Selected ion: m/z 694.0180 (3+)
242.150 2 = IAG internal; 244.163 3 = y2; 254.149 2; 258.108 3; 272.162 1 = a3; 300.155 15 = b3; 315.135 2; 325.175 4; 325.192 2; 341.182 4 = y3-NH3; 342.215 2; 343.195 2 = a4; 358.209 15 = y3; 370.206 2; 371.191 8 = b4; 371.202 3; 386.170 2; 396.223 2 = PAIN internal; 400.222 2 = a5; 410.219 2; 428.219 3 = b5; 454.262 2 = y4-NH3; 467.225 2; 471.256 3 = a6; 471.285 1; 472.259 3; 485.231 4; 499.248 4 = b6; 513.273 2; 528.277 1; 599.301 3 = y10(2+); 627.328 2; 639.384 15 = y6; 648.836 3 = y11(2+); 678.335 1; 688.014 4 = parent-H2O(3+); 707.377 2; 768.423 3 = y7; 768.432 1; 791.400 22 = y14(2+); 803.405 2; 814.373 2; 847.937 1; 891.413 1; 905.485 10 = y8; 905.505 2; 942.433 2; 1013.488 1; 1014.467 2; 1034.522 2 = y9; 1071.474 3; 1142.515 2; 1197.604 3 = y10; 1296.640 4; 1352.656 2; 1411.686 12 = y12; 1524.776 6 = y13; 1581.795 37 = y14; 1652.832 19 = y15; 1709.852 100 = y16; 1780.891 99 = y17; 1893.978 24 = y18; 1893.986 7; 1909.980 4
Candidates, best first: {"GEIAGAGLDVYEHEPAINPK": "99%"}
Theoretical neutral mass: 2079.0273 Da
Precursor error: +2.3 ppm
Backbone bonds with an ion: 15 of 19
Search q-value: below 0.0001
Precursor neutral mass: 2079.032 Da

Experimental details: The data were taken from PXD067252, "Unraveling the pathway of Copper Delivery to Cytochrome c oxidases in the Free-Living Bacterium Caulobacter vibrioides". Sample from Caulobacter vibrioides NA1000. Recorded for this sample: strain: NA1000; material: whole cells. Digestion enzyme: trypsin. Note that the instrument was timsTOF Pro.